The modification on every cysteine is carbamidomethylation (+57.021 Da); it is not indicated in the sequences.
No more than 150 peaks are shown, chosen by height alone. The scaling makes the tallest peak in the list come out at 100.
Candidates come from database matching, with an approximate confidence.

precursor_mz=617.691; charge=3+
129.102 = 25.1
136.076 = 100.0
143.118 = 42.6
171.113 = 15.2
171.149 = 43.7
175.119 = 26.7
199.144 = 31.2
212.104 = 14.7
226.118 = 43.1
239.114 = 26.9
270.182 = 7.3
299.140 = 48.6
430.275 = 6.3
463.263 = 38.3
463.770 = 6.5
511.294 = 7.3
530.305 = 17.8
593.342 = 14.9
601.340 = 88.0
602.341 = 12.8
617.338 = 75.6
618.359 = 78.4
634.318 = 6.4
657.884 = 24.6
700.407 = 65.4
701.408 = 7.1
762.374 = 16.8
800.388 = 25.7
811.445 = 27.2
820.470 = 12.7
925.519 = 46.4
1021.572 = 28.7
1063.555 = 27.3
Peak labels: 175.119 = y1 | 239.114 = b2 | 511.294 = y9^2 | 657.884 = y12^2 | 811.445 = y7 | 1021.572 = y9
Candidate peptides: {"THGIKPPVPLSLAHVER": 0.90}
Elemental formula: C84H139N25O22
Backbone bonds with an ion: 5 of 16
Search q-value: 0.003
Source protein: Phosphate acetyltransferase (pta, Q88PS4)
Species: Pseudomonas putida
Neutral mass: 1850.051 Da

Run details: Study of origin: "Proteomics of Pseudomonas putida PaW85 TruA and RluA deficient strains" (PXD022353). In terms of species, the sample is from Pseudomonas putida KT2440. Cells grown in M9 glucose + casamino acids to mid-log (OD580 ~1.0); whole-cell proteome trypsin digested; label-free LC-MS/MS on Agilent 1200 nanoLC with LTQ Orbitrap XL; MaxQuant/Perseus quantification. Sample details: strain: PaW85 (KT2440 isogenic); material: whole cells; genotype: truA deletion; medium: M9 glucose + casamino acids; time: mid-log phase. Protease: trypsin. Spectrometer: LTQ Orbitrap XL.